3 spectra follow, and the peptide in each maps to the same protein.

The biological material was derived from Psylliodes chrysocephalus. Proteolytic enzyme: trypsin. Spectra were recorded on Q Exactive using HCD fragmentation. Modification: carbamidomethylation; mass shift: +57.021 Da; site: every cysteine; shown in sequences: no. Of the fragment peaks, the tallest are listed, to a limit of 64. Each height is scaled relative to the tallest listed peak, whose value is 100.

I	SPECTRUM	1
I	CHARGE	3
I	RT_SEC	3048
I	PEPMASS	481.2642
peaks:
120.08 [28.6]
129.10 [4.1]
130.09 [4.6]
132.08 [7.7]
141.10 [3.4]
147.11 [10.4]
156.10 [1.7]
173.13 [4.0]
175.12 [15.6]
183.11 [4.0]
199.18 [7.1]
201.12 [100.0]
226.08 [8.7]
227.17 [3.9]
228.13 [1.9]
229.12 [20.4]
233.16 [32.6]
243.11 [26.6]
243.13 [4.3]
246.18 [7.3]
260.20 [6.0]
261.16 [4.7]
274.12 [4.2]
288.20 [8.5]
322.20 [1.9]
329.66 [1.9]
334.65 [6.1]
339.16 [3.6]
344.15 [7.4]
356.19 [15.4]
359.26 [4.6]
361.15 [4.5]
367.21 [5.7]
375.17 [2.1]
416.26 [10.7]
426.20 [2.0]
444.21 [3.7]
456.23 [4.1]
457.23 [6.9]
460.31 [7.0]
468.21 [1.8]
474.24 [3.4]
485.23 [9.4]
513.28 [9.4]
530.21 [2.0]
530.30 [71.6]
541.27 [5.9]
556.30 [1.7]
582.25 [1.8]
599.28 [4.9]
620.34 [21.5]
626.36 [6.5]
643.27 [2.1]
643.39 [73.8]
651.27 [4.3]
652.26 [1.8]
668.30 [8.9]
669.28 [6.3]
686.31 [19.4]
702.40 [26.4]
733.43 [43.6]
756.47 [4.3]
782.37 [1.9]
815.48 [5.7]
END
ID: NQLENSLLNQLR [secure]
Matched peaks:
* 201.12 = int. SL
* 643.39 = y5
* 530.30 = y4
* 243.11 = b2
* 686.31 = b6
* 175.12 = y1
* 356.19 = b3
* 416.26 = y3
* 513.28 = y4-NH3
* 485.23 = b4
* 668.30 = b6-H2O
* 226.08 = b2-NH3
* 288.20 = y2
* 199.18 = int. LL-CO
* 626.36 = y5-NH3
* 669.28 = b6-NH3
* 599.28 = b5
* 756.47 = y6
* 243.13 = int. LE
* 173.13 = int. SL-CO
* 183.11 = int. SL-H2O
* 227.17 = int. LL
* 444.21 = int. LENS
* 339.16 = b3-NH3
* 782.37 = b7-NH3
* 228.13 = int. LN
* 322.20 = y5 2+
* 582.25 = b5-NH3
* 468.21 = b4-NH3

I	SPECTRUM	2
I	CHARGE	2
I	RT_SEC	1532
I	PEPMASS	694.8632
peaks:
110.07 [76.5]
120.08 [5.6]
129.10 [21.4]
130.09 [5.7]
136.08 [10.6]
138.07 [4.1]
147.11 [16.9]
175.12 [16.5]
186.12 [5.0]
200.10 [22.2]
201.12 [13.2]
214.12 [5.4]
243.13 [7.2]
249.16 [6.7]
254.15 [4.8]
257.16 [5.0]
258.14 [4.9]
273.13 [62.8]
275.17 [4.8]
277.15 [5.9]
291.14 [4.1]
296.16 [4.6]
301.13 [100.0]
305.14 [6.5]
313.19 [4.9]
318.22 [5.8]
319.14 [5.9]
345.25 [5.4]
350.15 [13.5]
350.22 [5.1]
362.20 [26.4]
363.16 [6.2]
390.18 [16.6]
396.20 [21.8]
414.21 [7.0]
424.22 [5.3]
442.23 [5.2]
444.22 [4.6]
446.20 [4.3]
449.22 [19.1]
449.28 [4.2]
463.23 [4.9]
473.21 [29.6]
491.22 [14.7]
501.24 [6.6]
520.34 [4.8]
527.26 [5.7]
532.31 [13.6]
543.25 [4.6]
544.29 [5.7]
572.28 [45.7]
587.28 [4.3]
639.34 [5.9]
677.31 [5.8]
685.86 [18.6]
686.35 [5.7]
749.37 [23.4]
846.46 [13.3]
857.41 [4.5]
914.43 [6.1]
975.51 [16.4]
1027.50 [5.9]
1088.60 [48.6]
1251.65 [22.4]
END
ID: HYLESNLGLSQK [secure]
Matched peaks:
* 301.13 = b2
* 110.07 = imm. H
* 273.13 = a2
* 1088.60 = y10
* 362.20 = y3
* 1251.65 = y11
* 396.20 = b3-H2O
* 129.10 = y1-H2O
* 685.86 = prec-H2O 2+
* 147.11 = y1
* 975.51 = y9
* 532.31 = y5
* 846.46 = y8
* 201.12 = int. LS
* 136.08 = imm. Y
* 243.13 = int. LE
* 414.21 = b3
* 249.16 = int. YL-CO
* 914.43 = b8
* 277.15 = int. YL
* 1027.50 = b9
* 686.35 = prec-NH3 2+
* 130.09 = y1-NH3
* 257.16 = y2-H2O
* 258.14 = y2-NH3
* 275.17 = y2
* 543.25 = b4
* 857.41 = b7

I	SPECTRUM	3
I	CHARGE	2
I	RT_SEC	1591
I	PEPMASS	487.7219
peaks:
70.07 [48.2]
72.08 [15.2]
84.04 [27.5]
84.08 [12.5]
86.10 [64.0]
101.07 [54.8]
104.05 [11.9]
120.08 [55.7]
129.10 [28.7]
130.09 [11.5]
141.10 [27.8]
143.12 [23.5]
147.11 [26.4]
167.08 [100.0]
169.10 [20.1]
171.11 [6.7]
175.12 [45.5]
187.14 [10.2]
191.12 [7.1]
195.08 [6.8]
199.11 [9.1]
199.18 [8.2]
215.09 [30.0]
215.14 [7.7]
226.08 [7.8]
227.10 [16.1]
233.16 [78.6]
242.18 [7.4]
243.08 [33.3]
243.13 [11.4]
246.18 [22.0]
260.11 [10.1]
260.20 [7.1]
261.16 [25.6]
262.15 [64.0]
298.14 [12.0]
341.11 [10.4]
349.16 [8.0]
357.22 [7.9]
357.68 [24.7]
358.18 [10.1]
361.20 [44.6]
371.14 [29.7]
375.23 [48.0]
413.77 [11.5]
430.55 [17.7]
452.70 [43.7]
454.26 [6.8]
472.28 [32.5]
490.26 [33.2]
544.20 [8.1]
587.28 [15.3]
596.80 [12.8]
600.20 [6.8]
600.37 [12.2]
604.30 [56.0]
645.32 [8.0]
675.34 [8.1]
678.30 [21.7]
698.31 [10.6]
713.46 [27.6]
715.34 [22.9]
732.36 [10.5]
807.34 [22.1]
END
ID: (-17.03)-QMQNDLSR [secure]
Matched peaks:
* 86.10 = imm. L/I
* 262.15 = y2
* 604.30 = y5
* 101.07 = imm. Q
* 375.23 = y3
* 175.12 = y1
* 243.08 = b2
* 490.26 = y4
* 215.09 = a2
* 371.14 = b3
* 84.04 = a1
* 357.68 = y6-H2O 2+
* 715.34 = y6-NH3
* 587.28 = y5-NH3
* 104.05 = imm. M
* 732.36 = y6
* 357.22 = y3-H2O
* 600.20 = b5

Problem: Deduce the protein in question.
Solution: Uncharacterized protein (PSYICH_LOCUS3281, A0A9P0CEZ3).